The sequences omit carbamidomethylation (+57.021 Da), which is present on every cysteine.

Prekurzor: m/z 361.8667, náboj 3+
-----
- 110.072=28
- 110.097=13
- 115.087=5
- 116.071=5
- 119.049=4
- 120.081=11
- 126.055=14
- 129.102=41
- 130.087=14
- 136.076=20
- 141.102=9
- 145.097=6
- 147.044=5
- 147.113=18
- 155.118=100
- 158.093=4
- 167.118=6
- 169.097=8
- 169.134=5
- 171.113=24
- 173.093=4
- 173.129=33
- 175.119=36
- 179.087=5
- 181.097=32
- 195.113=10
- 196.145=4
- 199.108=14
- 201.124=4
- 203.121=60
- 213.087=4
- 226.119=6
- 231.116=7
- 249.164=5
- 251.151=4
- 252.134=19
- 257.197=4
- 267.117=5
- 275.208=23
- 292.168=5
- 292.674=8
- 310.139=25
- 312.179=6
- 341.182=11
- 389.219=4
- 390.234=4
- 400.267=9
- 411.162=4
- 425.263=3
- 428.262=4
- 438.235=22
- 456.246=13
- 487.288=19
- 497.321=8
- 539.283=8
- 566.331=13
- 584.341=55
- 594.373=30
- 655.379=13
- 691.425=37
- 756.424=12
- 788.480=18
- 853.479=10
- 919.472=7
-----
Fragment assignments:
147.113,y(1) +K
275.208,y(2) +K
390.234,y(3) +D
487.288,y(4) +P
584.341,y(5) +P
292.674,y(5) 2+
655.379,y(6) +A
756.424,y(7) +T
853.479,y(8) +P
231.116,b(2) +VM
129.102,y(1)-H2O
130.087,y(1)-NH3
257.197,y(2)-H2O
566.331,y(5)-H2O
919.472,b(9)-H2O
203.121,a(2)
310.139,PPD internal
341.182,PDK internal
438.235,PPDK internal
Top hit: VMPTAPPDKK (0.99)
Mass error: -1.1 ppm
Cleavages seen: 8 of 9
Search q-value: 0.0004
Measured neutral mass: 1082.578 Da

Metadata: Species in the dataset: Spodoptera frugiperda and Trichoplusia ni. Sample conditions: strain: Sf21; material: cells; extract: tryptic peptides, high pH reversed-phase prefractionated; method: MaxQuant Andromeda peak list, HCD FTMS. The proteins were cleaved with trypsin. Where isotope peaks gave a fragment's charge, it was converted to its singly charged m/z.